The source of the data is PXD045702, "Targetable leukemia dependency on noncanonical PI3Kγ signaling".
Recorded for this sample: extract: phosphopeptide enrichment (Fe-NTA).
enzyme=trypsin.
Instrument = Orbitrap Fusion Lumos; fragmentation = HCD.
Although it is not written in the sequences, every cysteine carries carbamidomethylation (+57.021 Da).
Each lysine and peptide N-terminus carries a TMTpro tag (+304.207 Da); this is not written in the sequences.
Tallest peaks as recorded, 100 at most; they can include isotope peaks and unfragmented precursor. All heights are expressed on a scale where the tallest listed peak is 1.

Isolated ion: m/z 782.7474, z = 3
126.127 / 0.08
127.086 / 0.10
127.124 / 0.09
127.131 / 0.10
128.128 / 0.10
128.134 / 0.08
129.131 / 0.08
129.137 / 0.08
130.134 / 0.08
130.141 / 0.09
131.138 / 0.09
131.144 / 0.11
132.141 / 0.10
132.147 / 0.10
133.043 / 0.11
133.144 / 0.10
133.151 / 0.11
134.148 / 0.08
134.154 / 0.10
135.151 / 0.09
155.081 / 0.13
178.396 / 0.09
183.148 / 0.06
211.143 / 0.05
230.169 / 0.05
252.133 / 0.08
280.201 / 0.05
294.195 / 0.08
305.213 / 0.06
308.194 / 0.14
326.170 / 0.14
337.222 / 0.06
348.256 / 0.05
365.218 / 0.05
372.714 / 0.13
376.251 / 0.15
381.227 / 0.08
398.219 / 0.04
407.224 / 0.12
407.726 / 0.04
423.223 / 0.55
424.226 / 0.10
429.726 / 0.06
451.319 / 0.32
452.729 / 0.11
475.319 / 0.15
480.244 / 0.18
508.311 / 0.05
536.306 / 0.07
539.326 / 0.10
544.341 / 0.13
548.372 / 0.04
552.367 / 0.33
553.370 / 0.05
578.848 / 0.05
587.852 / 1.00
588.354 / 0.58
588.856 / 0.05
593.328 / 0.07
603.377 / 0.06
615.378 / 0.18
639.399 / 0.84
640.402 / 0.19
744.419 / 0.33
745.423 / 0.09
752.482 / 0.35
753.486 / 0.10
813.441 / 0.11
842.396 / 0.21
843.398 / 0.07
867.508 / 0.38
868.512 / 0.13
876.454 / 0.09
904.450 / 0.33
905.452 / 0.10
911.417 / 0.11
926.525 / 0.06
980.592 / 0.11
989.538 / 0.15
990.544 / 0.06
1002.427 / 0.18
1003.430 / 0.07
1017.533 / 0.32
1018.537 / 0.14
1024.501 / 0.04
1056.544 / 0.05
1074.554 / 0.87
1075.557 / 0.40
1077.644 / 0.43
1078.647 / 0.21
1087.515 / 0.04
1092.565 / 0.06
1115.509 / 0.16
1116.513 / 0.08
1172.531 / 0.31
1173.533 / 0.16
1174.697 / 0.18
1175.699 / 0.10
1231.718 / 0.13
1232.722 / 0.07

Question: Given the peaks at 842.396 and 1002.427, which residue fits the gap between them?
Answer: Subtraction gives 160.031, which matches the residue mass of cysteine (C) with carbamidomethylation (160.031).

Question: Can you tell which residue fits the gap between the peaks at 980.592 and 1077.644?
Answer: It works out to 97.052, which fits proline (P) (residue mass 97.053).

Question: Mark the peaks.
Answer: y8^2 at 587.852; b8-H3PO4 at 1074.554; y3 at 639.399; y8^2+i at 588.354; int(PPLD) at 423.223; y7 at 1077.644; b8-H3PO4+i at 1075.557; y5 at 867.508; y4 at 752.482; y2 at 552.367; b5-H3PO4 at 744.419; b6-H3PO4 at 904.450; b7-H3PO4 at 1017.533; y1 at 451.319; b8 at 1172.531; b5 at 842.396; y7+i at 1078.647; y3+i at 640.402; y8 at 1174.697; b4-H3PO4 at 615.378; b6 at 1002.427; b7 at 1115.509; b8+i at 1173.533; b1 at 376.251; b2 at 475.319; b7-H3PO4+i at 1018.537; int(PLD) at 326.170; int(PPL) at 308.194; y9 at 1231.718; b3-H3PO4 at 544.341; y5+i at 868.512; int(GP) at 155.081; reporter ion at 131.144; imm. C(cam) at 133.043; y6 at 980.592; reporter ion at 133.151; reporter ion at 128.128; reporter ion at 127.131; int(PPLD)+i at 424.226; reporter ion at 133.144; b6-H3PO4+i at 905.452; int(GP-CO) at 127.086; y8+i at 1175.699; reporter ion at 134.154; y4+i at 753.486; reporter ion at 132.141; y7^2 at 539.326; reporter ion at 132.147; reporter ion at 130.141; reporter ion at 127.124; reporter ion at 135.151; reporter ion at 131.138; b5-H3PO4+i at 745.423; reporter ion at 134.148; reporter ion at 129.137; reporter ion at 129.131; reporter ion at 128.134; reporter ion at 126.127; reporter ion at 130.134; int(GPP) at 252.133; b7+i at 1116.513; int(PPLDI) at 536.306; b6+i at 1003.430; y9+i at 1232.722; b5+i at 843.398; int(PL-CO) at 183.148; intact tag at 305.213; y2+i at 553.370; y8-H2O^2 at 578.848; y8^2+2i at 588.856; int(PL) at 211.143; a1 at 348.256; int(LGPP) at 365.218; a7 at 1087.515

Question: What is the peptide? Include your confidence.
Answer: AVS(+79.97)AECLGPPLDISTK
How sure: 99%

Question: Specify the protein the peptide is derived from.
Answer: Kinesin-like protein KIF21B (KIF21B, O75037), residues 1147 to 1162.

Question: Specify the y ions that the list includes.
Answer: y1, y2, y3, y4, y5, y6, y7, y8 and y9.